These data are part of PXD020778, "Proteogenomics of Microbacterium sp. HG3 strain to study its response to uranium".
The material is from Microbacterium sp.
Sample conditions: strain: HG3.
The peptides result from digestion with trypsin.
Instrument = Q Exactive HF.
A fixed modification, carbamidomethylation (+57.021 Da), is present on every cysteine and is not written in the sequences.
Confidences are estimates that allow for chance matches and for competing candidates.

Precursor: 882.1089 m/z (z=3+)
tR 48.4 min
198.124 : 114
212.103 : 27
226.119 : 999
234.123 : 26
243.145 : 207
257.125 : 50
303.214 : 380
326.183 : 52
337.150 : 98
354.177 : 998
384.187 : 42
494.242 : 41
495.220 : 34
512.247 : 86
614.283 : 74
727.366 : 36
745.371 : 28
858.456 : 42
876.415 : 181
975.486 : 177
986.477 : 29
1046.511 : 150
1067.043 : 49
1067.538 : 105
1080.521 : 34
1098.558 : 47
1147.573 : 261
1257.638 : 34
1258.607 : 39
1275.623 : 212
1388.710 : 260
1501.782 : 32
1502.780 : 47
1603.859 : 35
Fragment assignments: y2 at 303.214; int. PQQ at 354.177; b4 at 384.187; b5-H2O at 494.242; b5-NH3 at 495.220; b5 at 512.247; y7 at 876.415; y8 at 975.486; y9 at 1046.511; y20++ at 1067.043; y20++ isotope at 1067.538; y10 at 1147.573; y11-NH3 at 1258.607; y11 at 1275.623; y12 at 1388.710; y13 at 1501.782; y13 isotope at 1502.780
Interpretation: SAPQQPGSSTTTIIQTAVNENTDKR - 90%
Monoisotopic mass: 2643.3100 Da
Matched intensity: 62%
Bonds covered: 10 of 24
Measured neutral mass: 2643.305 Da